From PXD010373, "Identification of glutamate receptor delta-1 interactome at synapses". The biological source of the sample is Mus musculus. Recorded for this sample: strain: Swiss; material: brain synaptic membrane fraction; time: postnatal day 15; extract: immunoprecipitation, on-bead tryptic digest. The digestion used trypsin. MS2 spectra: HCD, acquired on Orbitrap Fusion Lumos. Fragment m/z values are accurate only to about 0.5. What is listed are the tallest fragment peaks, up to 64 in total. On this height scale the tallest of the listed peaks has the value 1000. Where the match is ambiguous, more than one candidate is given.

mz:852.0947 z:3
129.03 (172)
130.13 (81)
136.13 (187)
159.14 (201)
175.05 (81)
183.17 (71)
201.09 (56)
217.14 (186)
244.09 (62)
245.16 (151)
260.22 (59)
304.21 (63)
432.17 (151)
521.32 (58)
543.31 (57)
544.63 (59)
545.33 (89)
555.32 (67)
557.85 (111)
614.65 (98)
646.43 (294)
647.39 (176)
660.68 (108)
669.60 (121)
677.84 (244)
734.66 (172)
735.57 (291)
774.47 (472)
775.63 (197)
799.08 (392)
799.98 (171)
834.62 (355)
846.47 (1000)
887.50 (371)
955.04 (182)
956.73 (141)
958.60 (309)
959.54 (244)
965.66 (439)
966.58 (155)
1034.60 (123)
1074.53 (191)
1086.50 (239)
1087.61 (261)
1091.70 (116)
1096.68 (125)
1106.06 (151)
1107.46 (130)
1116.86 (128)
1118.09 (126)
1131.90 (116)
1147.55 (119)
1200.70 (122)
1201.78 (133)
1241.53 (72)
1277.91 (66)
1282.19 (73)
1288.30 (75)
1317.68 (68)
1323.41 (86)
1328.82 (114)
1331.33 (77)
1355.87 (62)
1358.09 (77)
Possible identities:
1. IMQDHKEGSSLQNQALQTLQER, very strong
Modified residues: none
Molecular formula: C105H176N34O38S
Backbone bonds with an ion: 14 of 21
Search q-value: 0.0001
Protein match: Golgin subfamily A member 5 (Golga5, Q9QYE6)
Protein positions: 330-351
Neutral mass: 2553.262 Da
Identified fragments: 175.05 y1 | 217.14 a2 | 245.16 b2 | 304.21 y2 | 432.17 y3 | 545.33 y4 | 646.43 y5 | 677.84 b12++ | 774.47 y6 | 775.63 y6 isotope | 799.08 b14++ | 834.62 b15++ | 846.47 precursor-H2O+++ | 887.50 y7 | 955.04 b17++ | 956.73 y17-H2O++ | 958.60 y8 | 965.66 y17++ | 1086.50 y9 | 1091.70 y19++ | 1200.70 y10 | 1328.82 y11